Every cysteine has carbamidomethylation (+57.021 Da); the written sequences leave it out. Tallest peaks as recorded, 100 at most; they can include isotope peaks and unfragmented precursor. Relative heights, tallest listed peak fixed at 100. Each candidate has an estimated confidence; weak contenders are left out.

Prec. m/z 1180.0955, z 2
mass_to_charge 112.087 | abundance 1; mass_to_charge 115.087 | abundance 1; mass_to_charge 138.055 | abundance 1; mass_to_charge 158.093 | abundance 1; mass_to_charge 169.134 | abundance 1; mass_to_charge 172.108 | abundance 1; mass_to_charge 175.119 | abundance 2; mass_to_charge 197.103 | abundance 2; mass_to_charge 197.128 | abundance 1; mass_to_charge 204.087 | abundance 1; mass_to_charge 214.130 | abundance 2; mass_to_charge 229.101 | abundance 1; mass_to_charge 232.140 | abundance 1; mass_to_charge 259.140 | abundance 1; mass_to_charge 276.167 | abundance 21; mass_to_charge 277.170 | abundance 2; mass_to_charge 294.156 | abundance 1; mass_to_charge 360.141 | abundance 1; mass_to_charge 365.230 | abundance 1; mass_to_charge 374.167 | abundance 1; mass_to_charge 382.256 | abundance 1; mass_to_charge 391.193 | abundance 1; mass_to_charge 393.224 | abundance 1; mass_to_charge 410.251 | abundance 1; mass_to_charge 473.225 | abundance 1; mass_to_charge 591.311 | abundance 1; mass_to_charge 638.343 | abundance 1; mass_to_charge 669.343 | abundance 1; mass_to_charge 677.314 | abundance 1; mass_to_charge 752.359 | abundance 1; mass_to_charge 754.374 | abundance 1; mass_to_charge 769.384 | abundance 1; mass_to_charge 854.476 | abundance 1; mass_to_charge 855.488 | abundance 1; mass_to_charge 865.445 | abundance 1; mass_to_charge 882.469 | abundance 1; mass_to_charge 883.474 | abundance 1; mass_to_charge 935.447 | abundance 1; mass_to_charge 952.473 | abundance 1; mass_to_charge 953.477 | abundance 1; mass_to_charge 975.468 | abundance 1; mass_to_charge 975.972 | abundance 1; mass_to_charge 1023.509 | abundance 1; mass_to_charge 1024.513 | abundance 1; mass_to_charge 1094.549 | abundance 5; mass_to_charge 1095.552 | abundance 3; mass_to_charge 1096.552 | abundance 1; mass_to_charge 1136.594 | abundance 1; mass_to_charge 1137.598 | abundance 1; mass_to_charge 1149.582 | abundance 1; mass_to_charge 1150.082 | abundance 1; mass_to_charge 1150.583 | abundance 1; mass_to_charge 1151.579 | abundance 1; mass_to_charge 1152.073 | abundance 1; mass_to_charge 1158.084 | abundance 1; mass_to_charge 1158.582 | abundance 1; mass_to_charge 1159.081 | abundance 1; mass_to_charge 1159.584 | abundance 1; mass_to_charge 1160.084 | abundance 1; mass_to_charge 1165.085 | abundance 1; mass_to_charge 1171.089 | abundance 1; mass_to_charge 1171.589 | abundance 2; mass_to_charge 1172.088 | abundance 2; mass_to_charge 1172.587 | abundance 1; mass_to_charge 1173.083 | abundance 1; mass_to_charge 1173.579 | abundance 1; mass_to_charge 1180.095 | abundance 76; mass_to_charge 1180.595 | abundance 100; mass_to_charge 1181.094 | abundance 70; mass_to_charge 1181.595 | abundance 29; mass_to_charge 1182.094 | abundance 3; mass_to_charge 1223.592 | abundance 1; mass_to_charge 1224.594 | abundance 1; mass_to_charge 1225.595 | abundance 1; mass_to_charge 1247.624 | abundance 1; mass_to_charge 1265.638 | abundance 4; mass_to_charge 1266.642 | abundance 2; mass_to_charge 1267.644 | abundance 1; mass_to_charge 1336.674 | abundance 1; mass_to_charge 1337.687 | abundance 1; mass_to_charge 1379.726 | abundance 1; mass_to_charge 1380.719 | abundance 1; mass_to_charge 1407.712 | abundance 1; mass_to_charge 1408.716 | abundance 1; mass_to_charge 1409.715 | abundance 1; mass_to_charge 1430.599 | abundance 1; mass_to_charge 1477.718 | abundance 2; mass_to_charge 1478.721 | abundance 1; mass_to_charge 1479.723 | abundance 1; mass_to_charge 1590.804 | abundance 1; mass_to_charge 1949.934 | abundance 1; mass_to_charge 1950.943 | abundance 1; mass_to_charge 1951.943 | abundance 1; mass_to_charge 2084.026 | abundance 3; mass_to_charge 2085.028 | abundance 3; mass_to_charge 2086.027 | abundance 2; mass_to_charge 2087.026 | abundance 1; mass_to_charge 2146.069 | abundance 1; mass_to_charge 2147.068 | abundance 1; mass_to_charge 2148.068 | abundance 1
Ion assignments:
ion	m/z
y1	175.12
y2	276.17
y3	391.19
y5	591.31
y6	754.37
y8	952.47
y9	1023.51
y10	1136.59
y11	1265.64
y13	1477.72
y14	1590.80
y17	1949.93
y17++	975.47
y19	2146.07
b2	214.13
b4	410.25
b6	638.34
b7	769.38
b8	882.47
b10	1094.55
b11	1223.59
b12	1336.67
b13	1407.71
b19	2084.03
y1-NH3	158.09
y2-NH3	259.14
y3-NH3	374.17
y8-NH3	935.45
y11-H2O	1247.62
b2-NH3	197.10
b3-NH3	294.16
b4-NH3	393.22
b7-NH3	752.36
b8-NH3	865.45
a4	382.26
a8	854.48
a13	1379.73
precursor-H2O++	1171.09
precursor-NH3++	1171.59
precursor++	1180.10
internal PV-CO	169.13
internal PV	197.13
internal PM	229.10
internal PMM	360.14
internal PMMI	473.23
internal PVPMMI	669.34
internal PTYSLD	677.31
immonium R-NH3	112.09
y2 isotope	277.17
b8 isotope	883.47
y8 isotope	953.48
y17++ isotope	975.97
y9 isotope	1024.51
b10 isotope	1095.55
b10 2nd isotope	1096.55
y10 isotope	1137.60
precursor-NH3++ isotope	1172.09
precursor-NH3++ 2nd isotope	1172.59
precursor-NH3++ 3rd isotope	1173.08
precursor++ isotope	1180.60
precursor++ 2nd isotope	1181.09
precursor++ 3rd isotope	1181.60
b11 isotope	1224.59
b11 2nd isotope	1225.60
y11 isotope	1266.64
y11 2nd isotope	1267.64
b12 isotope	1337.69
a13 isotope	1380.72
b13 isotope	1408.72
b13 2nd isotope	1409.72
y13 isotope	1478.72
y13 2nd isotope	1479.72
y17 isotope	1950.94
y17 2nd isotope	1951.94
b19 isotope	2085.03
b19 2nd isotope	2086.03
b19 3rd isotope	2087.03
y19 isotope	2147.07
y19 2nd isotope	2148.07
Suggested sequence: GRPVPMMIPDELAPTYSLDTR
Reliability: very strong
Calculated monoisotopic mass: 2358.1712 Da
Intensity explained: 97%
Organism: Homo sapiens
Precursor neutral mass: 2358.176 Da
Residues the ladder does not order: G1-R2, P3-V4, P5-M6, P9-D10, P14-T15, S17-L18

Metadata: Organism(s): Homo sapiens. Sample details: material: bladder tissue; method: LC-MS/MS, Q Exactive HF. The digestion used trypsin. For these spectra the fragmentation method was HCD.